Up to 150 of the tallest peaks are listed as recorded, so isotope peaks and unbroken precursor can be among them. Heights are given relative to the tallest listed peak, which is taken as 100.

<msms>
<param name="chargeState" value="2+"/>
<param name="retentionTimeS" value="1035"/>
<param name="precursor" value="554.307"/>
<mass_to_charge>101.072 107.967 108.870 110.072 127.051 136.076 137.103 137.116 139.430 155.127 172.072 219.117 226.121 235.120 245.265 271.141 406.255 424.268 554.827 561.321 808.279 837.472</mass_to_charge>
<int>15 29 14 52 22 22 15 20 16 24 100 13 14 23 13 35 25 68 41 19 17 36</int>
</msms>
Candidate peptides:
- GNVYIHPTAK(+8.01), firm, 99%
Molecular formula: C44[13C]6H78N12[15N]2O14; Calculated monoisotopic mass: 1106.5964 Da; Cleavages seen: 5 of 9; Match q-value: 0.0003; Protein: Mannose-1-phosphate guanylyltransferase regulatory subunit alpha (GMPPA, Q96IJ6); Taxon: Homo sapiens; Precursor neutral mass: 1106.599 Da
Assignments:
imm. H: 110.07
imm. Y: 136.08
y1-H2O: 137.12
y1: 155.13
b2: 172.07
internal HP: 235.12
b3: 271.14
y4-H2O: 406.26
y4: 424.27
y5: 561.32
y7: 837.47

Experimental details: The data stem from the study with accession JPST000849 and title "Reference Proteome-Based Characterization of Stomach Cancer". Origin (species): Homo sapiens. Sample details: strain: SNU-16; material: cells; health: stomach cancer; fraction: fraction 6. The protease used was trypsin. Setup: Q Exactive, HCD.